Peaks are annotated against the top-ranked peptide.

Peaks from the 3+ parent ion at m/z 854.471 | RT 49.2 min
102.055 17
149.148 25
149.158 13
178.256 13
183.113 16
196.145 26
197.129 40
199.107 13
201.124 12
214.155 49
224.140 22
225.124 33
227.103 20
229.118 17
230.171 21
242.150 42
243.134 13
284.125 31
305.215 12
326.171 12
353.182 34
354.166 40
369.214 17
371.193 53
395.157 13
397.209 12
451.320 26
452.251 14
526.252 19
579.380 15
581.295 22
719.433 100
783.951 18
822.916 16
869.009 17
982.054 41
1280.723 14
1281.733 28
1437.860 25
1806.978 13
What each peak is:
* 451.32 = y1
* 579.38 = y2
* 1437.86 = y7
* 719.43 = y7^2+
* 783.95 = y8^2+
* 869.01 = y10^2+
* 982.05 = y12^2+
* 242.15 = b2
* 371.19 = b3
* 224.14 = b2-18
* 225.12 = b2-17
* 353.18 = b3-18
* 354.17 = b3-17
* 452.25 = b4-18
* 581.30 = b5-18
* 214.16 = a2
* 199.11 = int(EP-28)
* 201.12 = int(EV-28)
* 227.10 = int(EP)
* 229.12 = int(EV)
* 243.13 = int(LE)
* 284.13 = int(PEG)
* 326.17 = int(VEP)
* 397.21 = int(PEGL)
* 526.25 = int(PEGLE)
* 102.06 = immonium E
* 305.22 = cleaved tag
ID: QLEVEPEGLEPEAEK(tmtpro)QK(tmtpro)
Match confidence: 0.99
Molecular formula: C100[13C]14H187N23[15N]4O38 | Monoisotopic mass: 2560.3881 Da | Explained intensity: 74% | Protein: Lon protease homolog, mitochondrial (Lonp1, Q8CGK3) | Position in protein: 207-223 | Taxon: Mus musculus | Precursor neutral mass: 2560.391 Da | Order not fixed by the main ion series: Q1-L2, V4-E5, P6-E7, G8-L9, P11-K15

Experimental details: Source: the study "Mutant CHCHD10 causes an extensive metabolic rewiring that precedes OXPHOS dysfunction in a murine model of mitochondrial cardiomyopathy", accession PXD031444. Organism of origin: Mus musculus. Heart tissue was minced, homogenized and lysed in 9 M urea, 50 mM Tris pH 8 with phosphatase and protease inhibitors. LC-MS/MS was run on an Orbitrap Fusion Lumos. Recorded for this sample: material: heart. Enzymatic digestion was performed using trypsin. Fragmentation: HCD; instrument: Orbitrap Fusion Lumos.